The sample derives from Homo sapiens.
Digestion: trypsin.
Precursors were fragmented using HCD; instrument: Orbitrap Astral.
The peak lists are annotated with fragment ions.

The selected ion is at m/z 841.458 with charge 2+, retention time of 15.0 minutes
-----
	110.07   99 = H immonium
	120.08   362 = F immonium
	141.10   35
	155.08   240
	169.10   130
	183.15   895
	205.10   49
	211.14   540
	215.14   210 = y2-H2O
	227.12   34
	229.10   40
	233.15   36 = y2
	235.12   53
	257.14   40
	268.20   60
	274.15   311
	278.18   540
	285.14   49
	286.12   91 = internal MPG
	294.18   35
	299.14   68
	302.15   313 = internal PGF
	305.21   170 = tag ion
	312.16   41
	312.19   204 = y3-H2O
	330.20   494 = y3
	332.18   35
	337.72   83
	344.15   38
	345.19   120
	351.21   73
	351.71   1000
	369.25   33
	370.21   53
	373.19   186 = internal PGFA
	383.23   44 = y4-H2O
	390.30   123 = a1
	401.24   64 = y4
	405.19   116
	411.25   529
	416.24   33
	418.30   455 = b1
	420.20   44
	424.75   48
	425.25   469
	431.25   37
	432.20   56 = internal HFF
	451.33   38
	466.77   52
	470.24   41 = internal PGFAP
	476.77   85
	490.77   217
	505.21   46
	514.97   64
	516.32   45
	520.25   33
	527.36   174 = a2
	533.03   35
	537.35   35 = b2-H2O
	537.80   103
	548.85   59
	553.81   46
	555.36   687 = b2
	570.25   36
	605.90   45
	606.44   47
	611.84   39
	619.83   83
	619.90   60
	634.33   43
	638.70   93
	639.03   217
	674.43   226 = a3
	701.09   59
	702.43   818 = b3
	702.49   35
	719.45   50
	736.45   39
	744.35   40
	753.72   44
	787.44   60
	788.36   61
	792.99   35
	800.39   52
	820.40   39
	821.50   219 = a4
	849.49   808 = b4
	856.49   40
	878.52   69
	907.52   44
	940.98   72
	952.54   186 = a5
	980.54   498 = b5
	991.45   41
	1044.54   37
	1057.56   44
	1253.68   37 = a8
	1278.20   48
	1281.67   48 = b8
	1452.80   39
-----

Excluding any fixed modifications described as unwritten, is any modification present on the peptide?
Yes. To report: a TMTpro tag on the N-terminus.

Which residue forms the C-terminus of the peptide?
Threonine (T).

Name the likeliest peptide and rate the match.
[TMTpro]-LHFFMPGFAPLT
Match probability: 0.99

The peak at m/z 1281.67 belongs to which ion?
The peak at m/z 1281.67 is assigned to b8, which represents the first 8 residues (LHFFMPGF), charge 1+.

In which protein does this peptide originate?
Tubulin beta-3 chain (TUBB3, Q13509), residues 263 to 274 (not unique: other genes encoding it, 9).